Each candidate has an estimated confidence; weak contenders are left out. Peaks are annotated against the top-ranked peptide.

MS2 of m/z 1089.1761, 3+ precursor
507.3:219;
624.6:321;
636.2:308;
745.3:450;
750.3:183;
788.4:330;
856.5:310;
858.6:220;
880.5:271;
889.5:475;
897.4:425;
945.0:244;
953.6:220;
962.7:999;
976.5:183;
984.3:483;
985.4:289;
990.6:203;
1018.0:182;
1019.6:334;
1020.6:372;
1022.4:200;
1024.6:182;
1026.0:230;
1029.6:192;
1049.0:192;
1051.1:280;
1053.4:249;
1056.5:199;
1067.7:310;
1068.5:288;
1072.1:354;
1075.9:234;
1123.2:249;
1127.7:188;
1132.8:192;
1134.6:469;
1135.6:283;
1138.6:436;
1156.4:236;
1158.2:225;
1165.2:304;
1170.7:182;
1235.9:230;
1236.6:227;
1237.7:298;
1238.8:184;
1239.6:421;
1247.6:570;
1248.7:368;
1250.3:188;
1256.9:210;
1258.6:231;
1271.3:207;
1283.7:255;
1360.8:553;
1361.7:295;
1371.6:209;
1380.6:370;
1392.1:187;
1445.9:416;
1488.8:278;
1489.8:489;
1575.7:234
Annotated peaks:
962.7,b(15)++
1247.6,b(9)+
1360.8,b(10)+
1489.8,y(13)+
984.3,y(8)+
889.5,y(16)++
1134.6,b(8)+
745.3,y(13)++
897.4,y(7)+
1445.9,b(24)++
1380.6,b(23)++
1248.7,b(9)+ iso1
1019.6,b(7)+
856.5,b(6)+
636.2,y(5)+
1361.7,b(10)+ iso1
985.4,y(8)+ iso1
1135.6,b(8)+ iso1
1488.8,b(11)+
1156.4,y(10)+
1575.7,b(12)+
1258.6,b(21)++
953.6,y(17)++ or b(15)-H2O++
507.3,y(4)+
1271.3,y(11)+
1132.8,b(19)-H2O++
750.3,y(6)+
Best candidate: [TMT6plex]-LLASEIYDILQSSNM[Oxidation]ADGDSFNEMNSR (secure)
PTMs: a TMT 6/10/11-plex tag on the N-terminus and oxidation on M15; Chemical formula: C134[13C]4H218N35[15N]O51S2; Calculated mass: 3264.5118 Da; Mass error: -1.6 ppm; Matched intensity: 52%; Cleavages seen: 17 of 26; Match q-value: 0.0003; Taxon: Homo sapiens; Order not fixed by the main ion series: L1-I6, S13-N14, G18-D19, N25-R27

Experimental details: The origin of the sample is Homo sapiens. The digestion used trypsin. Recorded with CID fragmentation (instrument: Orbitrap Fusion Lumos). Fragment masses are of low resolution, good to about 0.5 m/z.